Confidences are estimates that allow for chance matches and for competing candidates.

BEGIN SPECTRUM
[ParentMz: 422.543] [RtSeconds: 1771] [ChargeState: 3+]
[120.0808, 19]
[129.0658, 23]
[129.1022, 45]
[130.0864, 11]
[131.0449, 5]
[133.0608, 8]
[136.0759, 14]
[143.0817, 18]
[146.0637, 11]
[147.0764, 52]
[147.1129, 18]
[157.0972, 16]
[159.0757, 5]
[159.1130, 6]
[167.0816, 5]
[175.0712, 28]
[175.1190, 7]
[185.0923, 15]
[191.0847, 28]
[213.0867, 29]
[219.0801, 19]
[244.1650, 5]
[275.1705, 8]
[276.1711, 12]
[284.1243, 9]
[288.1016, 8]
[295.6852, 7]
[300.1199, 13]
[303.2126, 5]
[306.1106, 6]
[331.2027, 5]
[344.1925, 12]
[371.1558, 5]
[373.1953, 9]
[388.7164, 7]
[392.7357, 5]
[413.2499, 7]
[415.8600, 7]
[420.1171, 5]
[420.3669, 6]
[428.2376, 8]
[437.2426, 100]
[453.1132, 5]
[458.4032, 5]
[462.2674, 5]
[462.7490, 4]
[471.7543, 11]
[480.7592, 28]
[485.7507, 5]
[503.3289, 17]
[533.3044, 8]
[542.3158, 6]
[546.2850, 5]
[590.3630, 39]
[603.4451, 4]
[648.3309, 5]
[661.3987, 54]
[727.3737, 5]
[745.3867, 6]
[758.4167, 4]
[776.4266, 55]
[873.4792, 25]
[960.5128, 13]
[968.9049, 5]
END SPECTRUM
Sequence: SSMSPDASSIRK
Posterior probability: 99%
Lower-ranked matches: n/a
Modified residues: none | Formula: C50H88N16O20S | Monoisotopic mass: 1264.6082 Da | Matched intensity: 74% | Bond coverage: 9 of 11 | From protein: Transcriptional adapter 3-B (LOC113505629, A0A7E5WVB4) | Protein positions: 269-280 | Precursor neutral mass: 1264.607 Da | Stretches of unproven order: S9-I10
Fragment ions: 437.2426 -> y8^2; 776.4266 -> y7; 661.3987 -> y6; 147.0764 -> a2; 129.1022 -> y1-18; 590.3630 -> y5; 213.0867 -> int. PD; 480.7592 -> y9^2; 175.0712 -> b2; 191.0847 -> int. SM-28; 873.4792 -> y8; 219.0801 -> int. SM; 147.1129 -> y1; 503.3289 -> y4; 157.0972 -> int. SP-28; 185.0923 -> int. SP; 960.5128 -> y9; 300.1199 -> int. SPD; 130.0864 -> y1-17; 471.7543 -> y9-18^2; 284.1243 -> int. PDA; 428.2376 -> y8-18^2; 288.1016 -> b3-18; 388.7164 -> y7^2; 295.6852 -> y5^2; 306.1106 -> b3; 303.2126 -> y2; 159.0757 -> int. AS; 331.2027 -> y6^2; 371.1558 -> int. SPDA; 546.2850 -> y10^2; 167.0816 -> int. SP-18; 758.4167 -> y7-18

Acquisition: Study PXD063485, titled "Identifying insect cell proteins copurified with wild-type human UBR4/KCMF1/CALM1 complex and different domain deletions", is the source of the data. In terms of species, the sample is from Trichoplusia ni. The sample: strain: High Five cells; material: purified recombinant human UBR4/KCMF1/CALM1 complex with copurified insect proteins; extract: HisTrap affinity and size-exclusion purification. Cleaved with trypsin. Spectra from Orbitrap Exploris 480, fragmentation method HCD.